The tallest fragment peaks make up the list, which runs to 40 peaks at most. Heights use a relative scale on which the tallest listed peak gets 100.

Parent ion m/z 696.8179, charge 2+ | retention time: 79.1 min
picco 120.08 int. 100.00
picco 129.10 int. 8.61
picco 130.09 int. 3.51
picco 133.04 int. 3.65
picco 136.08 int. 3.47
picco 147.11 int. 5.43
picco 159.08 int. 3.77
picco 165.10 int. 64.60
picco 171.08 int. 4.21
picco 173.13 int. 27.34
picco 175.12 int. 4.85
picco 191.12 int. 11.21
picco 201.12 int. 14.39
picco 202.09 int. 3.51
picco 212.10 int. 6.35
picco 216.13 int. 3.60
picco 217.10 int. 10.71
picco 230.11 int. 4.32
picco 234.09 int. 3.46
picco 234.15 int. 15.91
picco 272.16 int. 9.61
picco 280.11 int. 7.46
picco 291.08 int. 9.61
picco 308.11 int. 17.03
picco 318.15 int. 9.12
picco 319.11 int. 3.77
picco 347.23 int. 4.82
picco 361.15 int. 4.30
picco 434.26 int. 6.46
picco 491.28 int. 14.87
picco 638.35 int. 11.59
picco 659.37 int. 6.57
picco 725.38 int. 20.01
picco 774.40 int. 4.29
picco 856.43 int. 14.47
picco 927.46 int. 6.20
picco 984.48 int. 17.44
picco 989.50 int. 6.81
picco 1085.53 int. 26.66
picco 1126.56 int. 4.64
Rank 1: FC[+57.0215]TGAMSFGSISK
Confidence: confident
Chemical formula: C60H93N15O19S2 | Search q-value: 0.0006 | Precursor neutral mass: 1391.621 Da | Order taken from the database: F1-C2
Fragment assignments: 120.08 = immonium F | 173.13 = int SI-CO | 1085.53 = y11 | 725.38 = y7 | 984.48 = y10 | 308.11 = b2 | 234.15 = y2 | 491.28 = y5 | 856.43 = y8 | 201.12 = int SI | 638.35 = y6 | 129.10 = y1-H2O | 280.11 = a2 | 434.26 = y4 | 212.10 = int TGA-H2O | 927.46 = y9 | 147.11 = y1 | 347.23 = y3 | 230.11 = int TGA | 319.11 = int C[+57.0215]TG | 159.08 = int TG | 133.04 = immonium C(cam) | 216.13 = y2-H2O | 130.09 = y1-NH3

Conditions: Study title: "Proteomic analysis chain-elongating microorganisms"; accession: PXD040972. Sample conditions: organism: Clostridium kluyveri-dominated enrichment culture; material: cell pellet; medium: mineral medium. Enzyme used for proteolysis: trypsin. Tandem mass spectra were obtained on Q Exactive by means of HCD fragmentation.